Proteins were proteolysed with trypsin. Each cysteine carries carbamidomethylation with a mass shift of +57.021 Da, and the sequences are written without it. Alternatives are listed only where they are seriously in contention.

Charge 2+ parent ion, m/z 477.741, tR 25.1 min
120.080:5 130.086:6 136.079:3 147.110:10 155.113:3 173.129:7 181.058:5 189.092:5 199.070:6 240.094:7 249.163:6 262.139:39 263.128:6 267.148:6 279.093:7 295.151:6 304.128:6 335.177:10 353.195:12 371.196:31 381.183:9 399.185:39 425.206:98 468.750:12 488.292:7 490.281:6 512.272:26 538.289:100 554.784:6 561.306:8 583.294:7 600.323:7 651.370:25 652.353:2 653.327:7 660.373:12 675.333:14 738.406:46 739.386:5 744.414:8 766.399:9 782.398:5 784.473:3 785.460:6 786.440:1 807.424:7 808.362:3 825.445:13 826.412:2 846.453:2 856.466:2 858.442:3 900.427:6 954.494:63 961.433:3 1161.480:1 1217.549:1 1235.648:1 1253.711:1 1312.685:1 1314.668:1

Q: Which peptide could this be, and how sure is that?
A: ESSLLYDK [confident]

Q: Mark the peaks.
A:
130.086 → y1-NH3
147.110 → y1
199.070 → b2-H2O
262.139 → y2
399.185 → b4-H2O
425.206 → y3
512.272 → b5-H2O
538.289 → y4
651.370 → y5
675.333 → b6-H2O
738.406 → y6
807.424 → y7-H2O
808.362 → b7
825.445 → y7

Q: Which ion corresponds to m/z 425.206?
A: m/z 425.206 corresponds to y3, i.e. the last 3 residues (YDK), charge 1+.

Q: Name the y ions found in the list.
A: y1, y2, y3, y4, y5, y6 and y7.

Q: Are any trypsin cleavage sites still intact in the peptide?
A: None were missed.

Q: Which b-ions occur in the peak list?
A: b7.